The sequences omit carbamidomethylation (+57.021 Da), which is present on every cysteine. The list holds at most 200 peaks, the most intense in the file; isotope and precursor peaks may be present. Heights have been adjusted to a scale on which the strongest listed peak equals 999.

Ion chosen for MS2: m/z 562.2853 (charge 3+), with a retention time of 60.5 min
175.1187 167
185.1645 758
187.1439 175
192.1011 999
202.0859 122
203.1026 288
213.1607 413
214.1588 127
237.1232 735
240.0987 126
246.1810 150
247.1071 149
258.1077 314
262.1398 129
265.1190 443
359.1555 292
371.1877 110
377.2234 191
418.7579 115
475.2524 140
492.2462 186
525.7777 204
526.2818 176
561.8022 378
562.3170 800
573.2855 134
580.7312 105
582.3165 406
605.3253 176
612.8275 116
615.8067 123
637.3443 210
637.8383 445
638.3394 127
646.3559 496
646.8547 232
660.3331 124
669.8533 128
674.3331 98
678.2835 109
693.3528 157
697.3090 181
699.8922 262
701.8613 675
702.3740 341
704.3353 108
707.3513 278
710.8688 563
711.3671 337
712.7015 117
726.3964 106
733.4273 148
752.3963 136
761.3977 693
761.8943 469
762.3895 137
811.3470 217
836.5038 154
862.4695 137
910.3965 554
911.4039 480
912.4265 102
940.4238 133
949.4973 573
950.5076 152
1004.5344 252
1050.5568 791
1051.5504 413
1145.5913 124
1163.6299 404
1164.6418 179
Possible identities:
1. YTEQITSEKLDMVK (near certain)
Theoretical neutral mass: 1683.8389 Da
Precursor error: -2.9 ppm
Explained intensity: 53%
Backbone bonds with an ion: 12 of 13
Neutral mass: 1683.834 Da
Assignments: 237.1232 is a2; 240.0987 is int. EQ-H2O; 246.1810 is y2; 247.1071 is b2-H2O; 258.1077 is int. EQ; 265.1190 is b2; 359.1555 is int. TEQ; 377.2234 is y3; 475.2524 is y8++; 492.2462 is y4; 525.7777 is y9++; 526.2818 is y9++ 13C; 582.3165 is y10++; 605.3253 is y5; 637.3443 is y11-H2O++; 637.8383 is y11-NH3++; 638.3394 is y11-NH3++ 13C; 646.3559 is y11++; 646.8547 is y11++ 13C; 701.8613 is y12-H2O++; 710.8688 is y12++; 711.3671 is y12++ 13C; 733.4273 is y6; 752.3963 is y13-H2O++; 761.3977 is y13++; 761.8943 is y13++ 13C; 762.3895 is y13++ 13C2; 862.4695 is y7; 949.4973 is y8; 950.5076 is y8 13C; 1050.5568 is y9; 1163.6299 is y10; 1164.6418 is y10 13C

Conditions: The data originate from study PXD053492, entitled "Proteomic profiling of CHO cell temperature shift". Derived from Cricetulus griseus. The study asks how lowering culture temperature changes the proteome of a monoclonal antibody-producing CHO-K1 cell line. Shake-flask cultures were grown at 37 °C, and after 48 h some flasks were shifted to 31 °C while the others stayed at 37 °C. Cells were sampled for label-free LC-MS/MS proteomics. Sample details: strain: CHO-K1 (monoclonal antibody producing); material: cells; medium: SFM-II; treatment: 37 °C (no shift). Protein digestion was performed with trypsin. Fragmentation: HCD; instrument: Orbitrap Eclipse.